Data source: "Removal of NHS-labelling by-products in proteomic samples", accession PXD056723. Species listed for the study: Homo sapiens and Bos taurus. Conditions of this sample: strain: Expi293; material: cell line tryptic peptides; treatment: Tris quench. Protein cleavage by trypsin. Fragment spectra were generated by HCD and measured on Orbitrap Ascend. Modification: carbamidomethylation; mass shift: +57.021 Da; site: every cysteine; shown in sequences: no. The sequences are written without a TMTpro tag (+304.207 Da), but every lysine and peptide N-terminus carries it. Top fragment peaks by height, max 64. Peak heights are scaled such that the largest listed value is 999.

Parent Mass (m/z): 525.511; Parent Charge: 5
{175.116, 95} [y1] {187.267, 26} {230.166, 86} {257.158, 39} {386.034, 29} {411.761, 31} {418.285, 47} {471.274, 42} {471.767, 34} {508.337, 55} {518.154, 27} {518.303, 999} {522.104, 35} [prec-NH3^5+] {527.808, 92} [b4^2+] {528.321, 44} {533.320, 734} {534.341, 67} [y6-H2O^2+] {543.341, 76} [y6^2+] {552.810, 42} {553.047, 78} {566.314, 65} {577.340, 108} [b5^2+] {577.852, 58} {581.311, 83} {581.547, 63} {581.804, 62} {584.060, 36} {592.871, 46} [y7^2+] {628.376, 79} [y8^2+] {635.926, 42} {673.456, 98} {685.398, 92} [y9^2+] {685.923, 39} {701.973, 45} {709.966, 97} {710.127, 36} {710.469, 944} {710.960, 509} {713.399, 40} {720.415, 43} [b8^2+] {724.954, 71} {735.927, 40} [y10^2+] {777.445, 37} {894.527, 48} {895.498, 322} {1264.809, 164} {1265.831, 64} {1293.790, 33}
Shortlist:
* KMEGVTNAVLHEVKR - 90%
Modifications: only the fixed ones; Formula: C97[13C]21H202N26[15N]6O31S; Calculated monoisotopic mass: 2622.5461 Da; Intensity explained: 13%; Protein match: Alpha-ketoglutarate-dependent dioxygenase FTO (FTO, Q9C0B1); Location: 409-423; Taxon: Homo sapiens; Measured neutral mass: 2622.519 Da